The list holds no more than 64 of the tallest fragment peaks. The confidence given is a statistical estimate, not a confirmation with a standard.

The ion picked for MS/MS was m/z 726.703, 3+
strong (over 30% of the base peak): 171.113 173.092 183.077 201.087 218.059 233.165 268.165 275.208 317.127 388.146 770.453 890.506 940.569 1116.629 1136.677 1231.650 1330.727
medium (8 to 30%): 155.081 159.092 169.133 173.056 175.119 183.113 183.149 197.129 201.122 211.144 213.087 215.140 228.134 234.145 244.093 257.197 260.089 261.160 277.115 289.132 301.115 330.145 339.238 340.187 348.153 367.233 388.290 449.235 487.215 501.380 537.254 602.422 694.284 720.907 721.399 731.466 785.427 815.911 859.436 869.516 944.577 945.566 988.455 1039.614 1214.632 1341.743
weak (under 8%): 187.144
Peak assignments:
275.208	y2
388.290	y3
501.380	y4
602.422	y5
731.466	y6
944.577	y8
1116.629	y10
1231.650	y11
1330.727	y12
815.911	y15++
859.436	y16++
201.087	b2
348.153	b3
257.197	y2-H2O
1214.632	y11-NH3
183.077	b2-H2O
330.145	b3-H2O
173.092	a2
260.089	int. SGD
301.115	int. GDQ
388.146	int. SGDQ
Possible identities:
* EAFLSGDQVDGDNVETLIKK, probability 99%
Elemental formula: C94H152N24O35; Calculated monoisotopic mass: 2177.0852 Da; Intensity explained: 38%; Order not fixed by the main ion series: E1-A2, G6-Q8, G11-D12, N13-V14
Probable co-eluting peptide: C[Carbamidomethyl]GVPVAVPALTVNR [z=2] - y1 175.119, b2 218.059, b3 317.127, y7 770.453, y8 869.516, y11 1136.677

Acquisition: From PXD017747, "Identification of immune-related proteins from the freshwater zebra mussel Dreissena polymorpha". Material from Dreissena polymorpha was analysed. Proteins were proteolysed with trypsin. These spectra were measured on Q Exactive HF.